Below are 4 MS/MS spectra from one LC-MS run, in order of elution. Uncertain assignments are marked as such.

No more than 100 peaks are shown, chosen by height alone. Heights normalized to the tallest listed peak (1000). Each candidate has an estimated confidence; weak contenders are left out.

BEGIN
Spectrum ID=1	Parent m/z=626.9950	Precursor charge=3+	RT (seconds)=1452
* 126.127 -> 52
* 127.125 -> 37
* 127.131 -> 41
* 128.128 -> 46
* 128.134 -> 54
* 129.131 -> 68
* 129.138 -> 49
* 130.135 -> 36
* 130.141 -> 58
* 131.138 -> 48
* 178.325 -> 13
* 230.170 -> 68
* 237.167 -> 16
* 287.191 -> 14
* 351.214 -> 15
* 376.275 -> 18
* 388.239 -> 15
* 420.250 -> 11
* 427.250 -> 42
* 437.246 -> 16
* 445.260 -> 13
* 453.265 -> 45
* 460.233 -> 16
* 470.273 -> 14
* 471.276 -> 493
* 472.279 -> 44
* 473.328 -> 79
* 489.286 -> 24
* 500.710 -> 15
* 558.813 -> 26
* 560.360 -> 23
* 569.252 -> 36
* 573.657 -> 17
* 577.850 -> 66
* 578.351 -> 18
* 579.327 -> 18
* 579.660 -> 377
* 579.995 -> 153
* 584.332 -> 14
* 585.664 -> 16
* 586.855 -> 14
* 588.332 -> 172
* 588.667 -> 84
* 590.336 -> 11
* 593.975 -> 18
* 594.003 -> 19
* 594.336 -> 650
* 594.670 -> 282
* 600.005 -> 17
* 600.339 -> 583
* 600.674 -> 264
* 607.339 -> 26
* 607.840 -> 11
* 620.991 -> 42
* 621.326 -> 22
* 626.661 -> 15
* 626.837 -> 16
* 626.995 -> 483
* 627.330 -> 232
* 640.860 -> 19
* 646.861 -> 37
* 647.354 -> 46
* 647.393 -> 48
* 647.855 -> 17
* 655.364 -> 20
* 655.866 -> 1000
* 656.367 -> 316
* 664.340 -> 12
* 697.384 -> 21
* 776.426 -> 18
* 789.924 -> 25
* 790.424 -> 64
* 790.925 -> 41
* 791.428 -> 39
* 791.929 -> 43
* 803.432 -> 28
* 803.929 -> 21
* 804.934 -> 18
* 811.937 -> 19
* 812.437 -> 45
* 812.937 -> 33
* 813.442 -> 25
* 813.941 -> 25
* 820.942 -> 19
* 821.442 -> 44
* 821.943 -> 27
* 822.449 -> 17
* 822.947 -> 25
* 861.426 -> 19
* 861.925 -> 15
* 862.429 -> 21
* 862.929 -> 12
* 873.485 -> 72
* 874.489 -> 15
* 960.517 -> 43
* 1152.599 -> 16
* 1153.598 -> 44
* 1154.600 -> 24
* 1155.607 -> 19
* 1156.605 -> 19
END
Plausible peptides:
* [+229.1629]-GTT[+79.9663]PPRSPESSPK[+229.1629], probability 0.99
Order not shown by the fragments: P8-E9
Fragment ions:
  376.275 y1
  473.328 y2
  237.167 y2²⁺
  560.360 y3
  647.393 y4
  873.485 y6
  437.246 y6²⁺
  960.517 y7
  558.813 y8²⁺
  607.339 y9²⁺
  655.866 y10²⁺
  287.191 b1
  388.239 b2
  569.252 b3
  460.233 b6²⁺
  646.861 y10-H2O²⁺
  647.354 y10-NH3²⁺
  697.384 y11-H3PO4²⁺
  471.276 b3-H3PO4
  594.336 precursor-H3PO4³⁺
  620.991 precursor-H2O³⁺
  626.995 precursor³⁺
  351.214 PPR internal
  664.340 PPRSPE internal
  230.170 tag ion
  126.127 reporter ion
  127.125 reporter ion
  127.131 reporter ion
  128.128 reporter ion
  128.134 reporter ion
  129.131 reporter ion
  129.138 reporter ion
  130.135 reporter ion
  130.141 reporter ion
  131.138 reporter ion
  472.279 b3-H3PO4+i
  594.670 precursor-H3PO4³⁺+i
  607.840 y9²⁺+i
  621.326 precursor-H2O³⁺+i
  627.330 precursor³⁺+i
  647.855 y10-NH3²⁺+i
  656.367 y10²⁺+i
  874.489 y6+i

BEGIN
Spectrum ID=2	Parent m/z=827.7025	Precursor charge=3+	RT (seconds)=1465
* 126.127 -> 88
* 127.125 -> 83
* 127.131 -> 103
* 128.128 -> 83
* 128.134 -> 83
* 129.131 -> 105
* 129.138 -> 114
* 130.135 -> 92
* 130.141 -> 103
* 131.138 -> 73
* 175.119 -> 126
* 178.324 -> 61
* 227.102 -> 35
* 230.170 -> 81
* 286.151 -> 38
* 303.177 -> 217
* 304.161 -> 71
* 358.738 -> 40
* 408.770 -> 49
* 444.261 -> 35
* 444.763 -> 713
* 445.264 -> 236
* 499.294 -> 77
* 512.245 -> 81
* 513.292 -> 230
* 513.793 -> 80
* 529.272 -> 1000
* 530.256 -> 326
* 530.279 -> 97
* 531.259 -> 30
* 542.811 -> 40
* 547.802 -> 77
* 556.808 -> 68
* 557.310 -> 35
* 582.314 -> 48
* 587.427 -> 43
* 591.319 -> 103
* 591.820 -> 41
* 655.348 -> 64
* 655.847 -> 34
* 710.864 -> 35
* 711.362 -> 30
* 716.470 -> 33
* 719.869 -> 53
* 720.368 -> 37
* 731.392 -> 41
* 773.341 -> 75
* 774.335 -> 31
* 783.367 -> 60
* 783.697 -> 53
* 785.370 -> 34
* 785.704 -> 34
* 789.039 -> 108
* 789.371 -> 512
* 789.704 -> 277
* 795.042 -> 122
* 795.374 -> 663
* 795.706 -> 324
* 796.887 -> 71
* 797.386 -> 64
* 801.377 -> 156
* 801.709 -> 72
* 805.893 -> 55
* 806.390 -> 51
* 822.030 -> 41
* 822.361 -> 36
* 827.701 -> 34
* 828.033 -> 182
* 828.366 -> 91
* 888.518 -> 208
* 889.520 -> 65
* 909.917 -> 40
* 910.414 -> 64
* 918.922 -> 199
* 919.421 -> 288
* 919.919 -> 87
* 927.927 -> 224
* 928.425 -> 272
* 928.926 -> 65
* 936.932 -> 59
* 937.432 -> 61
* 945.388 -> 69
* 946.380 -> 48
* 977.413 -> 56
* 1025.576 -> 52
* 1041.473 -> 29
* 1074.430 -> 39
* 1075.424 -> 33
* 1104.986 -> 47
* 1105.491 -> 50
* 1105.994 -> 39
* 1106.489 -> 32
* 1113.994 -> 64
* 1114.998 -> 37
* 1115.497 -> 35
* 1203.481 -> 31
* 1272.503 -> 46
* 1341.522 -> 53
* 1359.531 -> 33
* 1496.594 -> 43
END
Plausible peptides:
* [+229.1629]-K[+229.1629]EGDHSS[+79.9663]QEGDEDPEQR, probability 0.70
* [+229.1629]-K[+229.1629]EGDHS[+79.9663]SQEGDEDPEQR, probability 0.25
The site of the modification is ambiguous.
Fragment ions under the best match:
  175.119 y1
  303.177 y2
  529.272 y4
  773.341 y6
  945.388 y8
  1074.430 y9
  587.427 b1
  716.470 b2
  358.738 b2²⁺
  888.518 b4
  444.763 b4²⁺
  1025.576 b5
  513.292 b5²⁺
  556.808 b6²⁺
  286.151 y2-NH3
  512.245 y4-NH3
  547.802 b6-H2O²⁺
  591.319 b7-H3PO4²⁺
  655.348 b8-H3PO4²⁺
  719.869 b9-H3PO4²⁺
  805.893 b11-H3PO4²⁺
  927.927 b13-H3PO4²⁺
  795.042 precursor-H3PO4³⁺
  822.030 precursor-NH3³⁺
  827.701 precursor³⁺
  227.102 PE internal
  230.170 tag ion
  126.127 reporter ion
  127.125 reporter ion
  127.131 reporter ion
  128.128 reporter ion
  128.134 reporter ion
  129.131 reporter ion
  129.138 reporter ion
  130.135 reporter ion
  130.141 reporter ion
  131.138 reporter ion
  445.264 b4²⁺+i
  513.793 b5²⁺+i
  530.279 y4+i
  557.310 b6²⁺+i
  591.820 b7-H3PO4²⁺+i
  655.847 b8-H3PO4²⁺+i
  720.368 b9-H3PO4²⁺+i
  806.390 b11-H3PO4²⁺+i
  822.361 precursor-NH3³⁺+i
  889.520 b4+i
  928.425 b13-H3PO4²⁺+i
  928.926 b13-H3PO4²⁺+2i
  1075.424 y9+i

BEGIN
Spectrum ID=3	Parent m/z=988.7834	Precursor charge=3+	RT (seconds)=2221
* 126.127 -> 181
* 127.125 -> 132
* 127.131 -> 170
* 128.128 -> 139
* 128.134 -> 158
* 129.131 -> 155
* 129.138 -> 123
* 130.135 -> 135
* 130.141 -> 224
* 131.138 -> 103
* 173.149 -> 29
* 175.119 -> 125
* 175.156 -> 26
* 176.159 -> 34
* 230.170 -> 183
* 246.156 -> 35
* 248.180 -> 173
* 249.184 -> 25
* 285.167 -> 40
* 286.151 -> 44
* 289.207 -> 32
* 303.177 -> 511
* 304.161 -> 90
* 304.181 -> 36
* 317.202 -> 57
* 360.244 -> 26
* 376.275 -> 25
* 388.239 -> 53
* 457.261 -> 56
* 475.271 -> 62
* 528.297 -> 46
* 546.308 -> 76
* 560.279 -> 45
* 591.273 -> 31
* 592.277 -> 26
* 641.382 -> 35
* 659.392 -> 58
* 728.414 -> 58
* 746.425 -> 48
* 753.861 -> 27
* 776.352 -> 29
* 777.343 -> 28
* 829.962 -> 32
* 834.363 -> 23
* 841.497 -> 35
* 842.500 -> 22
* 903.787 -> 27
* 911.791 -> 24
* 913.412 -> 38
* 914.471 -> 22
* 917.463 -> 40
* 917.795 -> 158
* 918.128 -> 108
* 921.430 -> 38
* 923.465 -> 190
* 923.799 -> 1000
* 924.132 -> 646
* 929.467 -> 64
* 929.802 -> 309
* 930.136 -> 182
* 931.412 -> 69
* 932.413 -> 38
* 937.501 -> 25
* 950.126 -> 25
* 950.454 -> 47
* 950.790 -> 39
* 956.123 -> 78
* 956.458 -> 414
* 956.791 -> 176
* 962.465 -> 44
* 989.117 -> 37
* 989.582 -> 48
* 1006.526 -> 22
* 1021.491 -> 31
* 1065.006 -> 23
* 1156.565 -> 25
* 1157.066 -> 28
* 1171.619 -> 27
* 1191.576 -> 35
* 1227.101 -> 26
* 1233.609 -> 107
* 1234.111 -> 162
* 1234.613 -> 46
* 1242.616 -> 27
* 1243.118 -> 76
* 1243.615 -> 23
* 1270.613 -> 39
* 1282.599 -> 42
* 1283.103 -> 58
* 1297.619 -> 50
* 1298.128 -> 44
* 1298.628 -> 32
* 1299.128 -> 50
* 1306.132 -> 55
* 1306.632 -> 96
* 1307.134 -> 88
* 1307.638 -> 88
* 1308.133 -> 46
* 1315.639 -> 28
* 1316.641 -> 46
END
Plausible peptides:
* [+229.1629]-SASALSIS[+79.9663]GGEEK[+229.1629]S[+79.9663]EHSEAADQR, probability 0.75
* [+229.1629]-SASALS[+79.9663]ISGGEEK[+229.1629]S[+79.9663]EHSEAADQR, probability 0.15
* [+229.1629]-SAS[+79.9663]ALSISGGEEK[+229.1629]S[+79.9663]EHSEAADQR, probability 0.05
The site of the modification is ambiguous.
Fragment ions under the best match:
  175.119 y1
  303.177 y2
  560.279 y5
  776.352 y7
  913.412 y8
  317.202 b1
  388.239 b2
  475.271 b3
  546.308 b4
  659.392 b5
  746.425 b6
  285.167 y2-H2O
  286.151 y2-NH3
  457.261 b3-H2O
  528.297 b4-H2O
  641.382 b5-H2O
  728.414 b6-H2O
  841.497 b7-H2O
  1171.619 b11-H3PO4
  1282.599 b21-H3PO4²⁺
  289.207 a1
  360.244 a2
  956.123 precursor-H3PO4³⁺
  230.170 tag ion
  126.127 reporter ion
  127.125 reporter ion
  127.131 reporter ion
  128.128 reporter ion
  128.134 reporter ion
  129.131 reporter ion
  129.138 reporter ion
  130.135 reporter ion
  130.141 reporter ion
  131.138 reporter ion
  304.181 y2+i
  842.500 b7-H2O+i
  1283.103 b21-H3PO4²⁺+i

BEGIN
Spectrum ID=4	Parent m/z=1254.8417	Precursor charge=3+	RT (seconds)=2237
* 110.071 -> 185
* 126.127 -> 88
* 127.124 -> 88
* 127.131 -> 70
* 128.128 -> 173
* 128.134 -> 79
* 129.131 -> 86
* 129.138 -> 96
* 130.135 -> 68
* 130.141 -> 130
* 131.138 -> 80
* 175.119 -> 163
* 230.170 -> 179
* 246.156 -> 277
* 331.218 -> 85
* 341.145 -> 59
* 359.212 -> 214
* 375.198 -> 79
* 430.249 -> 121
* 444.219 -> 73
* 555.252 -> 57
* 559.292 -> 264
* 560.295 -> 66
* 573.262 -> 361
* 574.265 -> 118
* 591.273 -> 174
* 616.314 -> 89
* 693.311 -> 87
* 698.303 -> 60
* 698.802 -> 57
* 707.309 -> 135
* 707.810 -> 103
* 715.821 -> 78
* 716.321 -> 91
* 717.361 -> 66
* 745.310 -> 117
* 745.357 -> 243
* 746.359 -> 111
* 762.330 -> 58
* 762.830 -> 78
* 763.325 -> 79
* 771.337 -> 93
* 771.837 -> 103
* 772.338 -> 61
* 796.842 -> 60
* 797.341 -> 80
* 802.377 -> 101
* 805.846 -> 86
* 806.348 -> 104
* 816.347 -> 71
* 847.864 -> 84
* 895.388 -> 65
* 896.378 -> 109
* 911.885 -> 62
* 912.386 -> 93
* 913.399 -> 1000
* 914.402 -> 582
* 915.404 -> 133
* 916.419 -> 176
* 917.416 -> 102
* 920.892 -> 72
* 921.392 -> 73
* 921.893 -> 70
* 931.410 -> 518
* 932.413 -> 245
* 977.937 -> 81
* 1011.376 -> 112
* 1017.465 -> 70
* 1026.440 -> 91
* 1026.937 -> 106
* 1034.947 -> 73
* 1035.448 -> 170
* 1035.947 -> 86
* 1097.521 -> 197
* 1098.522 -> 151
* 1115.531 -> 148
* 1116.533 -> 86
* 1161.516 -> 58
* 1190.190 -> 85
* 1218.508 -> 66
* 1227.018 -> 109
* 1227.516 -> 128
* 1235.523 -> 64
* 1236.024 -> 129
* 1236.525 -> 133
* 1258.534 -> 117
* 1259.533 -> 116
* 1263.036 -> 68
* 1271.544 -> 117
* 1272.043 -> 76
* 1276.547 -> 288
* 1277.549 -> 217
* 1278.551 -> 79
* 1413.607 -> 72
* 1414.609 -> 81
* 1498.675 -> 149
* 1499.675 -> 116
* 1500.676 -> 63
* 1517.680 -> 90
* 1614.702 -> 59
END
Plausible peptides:
* [+229.1629]-EAEGEGNTGSDHQS[+79.9663]TELDGTQDAIPAGDES[+79.9663]EAR, probability 0.85
* [+229.1629]-EAEGEGNTGSDHQS[+79.9663]TELDGT[+79.9663]QDAIPAGDESEAR, probability 0.10
The site of the modification is ambiguous.
Order not shown by the fragments: G9-S10, S14-I24, P25-S30
Fragment ions under the best match:
  175.119 y1
  246.156 y2
  375.198 y3
  1011.376 y9
  359.212 b1
  430.249 b2
  559.292 b3
  616.314 b4
  745.357 b5
  802.377 b6
  916.419 b7
  1017.465 b8
  1161.516 b10
  1276.547 b11
  1413.607 b12
  707.309 b12²⁺
  771.337 b13²⁺
  444.219 y4-H3PO4
  573.262 y5-H3PO4
  745.310 y7-H3PO4
  816.347 y8-H3PO4
  913.399 y9-H3PO4
  1097.521 y11-H3PO4
  1498.675 y15-H3PO4
  1258.534 b11-H2O
  698.303 b12-H2O²⁺
  762.330 b13-H2O²⁺
  762.830 b13-NH3²⁺
  805.846 b14-H3PO4²⁺
  920.892 b16-H3PO4²⁺
  1034.947 b18-H3PO4²⁺
  1235.523 b22-H3PO4²⁺
  331.218 a1
  717.361 a5
  341.145 PAGD internal
  110.071 Imm-H
  230.170 tag ion
  126.127 reporter ion
  127.124 reporter ion
  127.131 reporter ion
  128.128 reporter ion
  128.134 reporter ion
  129.131 reporter ion
  129.138 reporter ion
  130.135 reporter ion
  130.141 reporter ion
  131.138 reporter ion
  560.295 b3+i
  574.265 y5-H3PO4+i
  698.802 b12-H2O²⁺+i
  707.810 b12²⁺+i
  746.359 b5+i
  771.837 b13²⁺+i
  772.338 b13²⁺+2i
  806.348 b14-H3PO4²⁺+i
  914.402 y9-H3PO4+i
  915.404 y9-H3PO4+2i
  917.416 b7+i
  921.392 b16-H3PO4²⁺+i
  921.893 b16-H3PO4²⁺+2i
  1035.448 b18-H3PO4²⁺+i
  1035.947 b18-H3PO4²⁺+2i
  1098.522 y11-H3PO4+i
  1236.024 b22-H3PO4²⁺+i
  1236.525 b22-H3PO4²⁺+2i
  1259.533 b11-H2O+i
  1277.549 b11+i
  1278.551 b11+2i
  1414.609 b12+i
  1499.675 y15-H3PO4+i
  1500.676 y15-H3PO4+2i

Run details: Sample origin: Mus musculus. Conditions of this sample: strain: C57BL/6J; material: quadriceps muscle; extract: TiO2 phosphopeptide enrichment (acetyl-lysine flow-through); sex: female; mixed groups: young, aged, aged + Corylin, pooled reference. Proteins were digested with trypsin. Mass spectrometer used: Orbitrap Fusion Lumos.